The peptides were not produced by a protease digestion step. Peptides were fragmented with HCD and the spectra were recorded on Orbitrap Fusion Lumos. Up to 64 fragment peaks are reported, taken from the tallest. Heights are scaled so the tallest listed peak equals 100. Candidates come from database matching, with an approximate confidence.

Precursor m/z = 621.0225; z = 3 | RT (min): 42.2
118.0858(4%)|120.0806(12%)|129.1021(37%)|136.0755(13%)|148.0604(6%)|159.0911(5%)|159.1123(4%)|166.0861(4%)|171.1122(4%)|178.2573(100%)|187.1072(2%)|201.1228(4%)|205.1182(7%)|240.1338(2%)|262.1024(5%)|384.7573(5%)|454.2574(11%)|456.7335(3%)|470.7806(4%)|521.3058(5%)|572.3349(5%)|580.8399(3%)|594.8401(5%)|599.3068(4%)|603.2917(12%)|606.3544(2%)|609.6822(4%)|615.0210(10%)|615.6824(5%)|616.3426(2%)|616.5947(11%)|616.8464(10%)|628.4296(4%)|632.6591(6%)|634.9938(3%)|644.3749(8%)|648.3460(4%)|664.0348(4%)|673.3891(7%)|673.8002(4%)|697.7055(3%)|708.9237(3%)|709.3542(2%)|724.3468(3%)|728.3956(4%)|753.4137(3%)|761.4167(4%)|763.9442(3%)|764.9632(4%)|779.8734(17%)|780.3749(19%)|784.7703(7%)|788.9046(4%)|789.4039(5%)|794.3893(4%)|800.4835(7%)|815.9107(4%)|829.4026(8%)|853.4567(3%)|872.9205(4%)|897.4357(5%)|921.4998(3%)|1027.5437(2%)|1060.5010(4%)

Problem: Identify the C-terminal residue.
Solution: E = glutamate.

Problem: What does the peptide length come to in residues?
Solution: The peptide has 16 residues.

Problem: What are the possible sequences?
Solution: EKRKIIGDTFVKIANE - secure, 98%

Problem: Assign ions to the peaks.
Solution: 120.0806 (imm. F), 148.0604 (y_1), 240.1338 (b_2-H2O), 262.1024 (y_2), 384.7573 (b_6 2+), 470.7806 (b_8 2+), 521.3058 (b_9 2+), 594.8401 (b_10 2+), 615.0210 (parent-H2O 3+), 644.3749 (b_11 2+), 673.3891 (y_6), 764.9632 (b_13 2+), 800.4835 (b_14 2+), 921.4998 (y_8)

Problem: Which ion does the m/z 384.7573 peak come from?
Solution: m/z 384.7573 is labelled b_6 2+, which refers to the first 6 residues (EKRKII), charge 2+.

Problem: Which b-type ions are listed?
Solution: b6, b8, b9, b10, b11, b13 and b14.

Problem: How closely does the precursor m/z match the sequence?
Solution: Taking 621.0229 as the calculated m/z, the error equals -0.7 ppm.

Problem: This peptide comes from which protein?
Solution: GMP synthase [glutamine-hydrolyzing] (GMPS, P49915), residues 335 to 350.